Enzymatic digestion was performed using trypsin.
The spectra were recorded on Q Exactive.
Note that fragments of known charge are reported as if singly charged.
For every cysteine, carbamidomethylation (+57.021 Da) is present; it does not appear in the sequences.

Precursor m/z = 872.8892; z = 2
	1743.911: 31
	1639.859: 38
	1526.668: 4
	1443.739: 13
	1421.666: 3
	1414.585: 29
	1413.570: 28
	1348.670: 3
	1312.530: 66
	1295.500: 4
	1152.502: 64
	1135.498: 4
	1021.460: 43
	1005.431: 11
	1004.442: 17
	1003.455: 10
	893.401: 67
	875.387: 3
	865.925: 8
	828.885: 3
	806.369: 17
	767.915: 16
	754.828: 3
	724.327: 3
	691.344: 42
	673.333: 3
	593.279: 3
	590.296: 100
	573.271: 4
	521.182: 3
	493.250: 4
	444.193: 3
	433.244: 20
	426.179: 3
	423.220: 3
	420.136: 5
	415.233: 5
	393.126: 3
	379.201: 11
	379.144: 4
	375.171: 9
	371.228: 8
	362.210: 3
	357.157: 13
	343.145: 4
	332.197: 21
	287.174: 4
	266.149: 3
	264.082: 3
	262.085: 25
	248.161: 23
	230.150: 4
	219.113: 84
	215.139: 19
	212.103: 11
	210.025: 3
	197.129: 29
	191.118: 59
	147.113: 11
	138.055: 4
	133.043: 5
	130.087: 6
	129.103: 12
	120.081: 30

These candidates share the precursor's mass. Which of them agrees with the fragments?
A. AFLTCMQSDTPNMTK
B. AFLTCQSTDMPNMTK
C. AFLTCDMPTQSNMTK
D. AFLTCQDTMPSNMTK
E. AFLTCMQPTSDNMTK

A, peptide AFLTCMQSDTPNMTK. The b and y ion matches total 17 for A, 13 for B, 12 for C, 12 for D and 15 for E.

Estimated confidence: confident
Fragment annotation:
120.081 → Imm-F
129.103 → y1-H2O
130.087 → y1-NH3
133.043 → Imm-C(cam)
147.113 → y1
191.118 → a2
197.129 → internal-LT-H2O
212.103 → internal-PN
215.139 → internal-LT
219.113 → b2
230.150 → y2-H2O
248.161 → y2
262.085 → internal-TC
332.197 → b3
343.145 → internal-PNM
357.157 → internal-LTC-H2O
362.210 → internal-FLT
375.171 → internal-LTC
379.201 → y3
393.126 → internal-TCM
415.233 → b4-H2O
420.136 → internal-CMQ
433.244 → b4
444.193 → internal-TPNM
493.250 → y4
521.182 → internal-TCMQ
573.271 → y5-NH3
590.296 → y5
593.279 → b5
673.333 → y6-H2O
691.344 → y6
754.828 → y13-H2O^2+
806.369 → y7
875.387 → y8-H2O
893.401 → y8
1003.455 → y9-H2O
1004.442 → y9-NH3
1021.460 → y9
1152.502 → y10
1295.500 → y11-NH3
1312.530 → y11
1413.570 → y12
1414.585 → y12 isotope
1526.668 → y13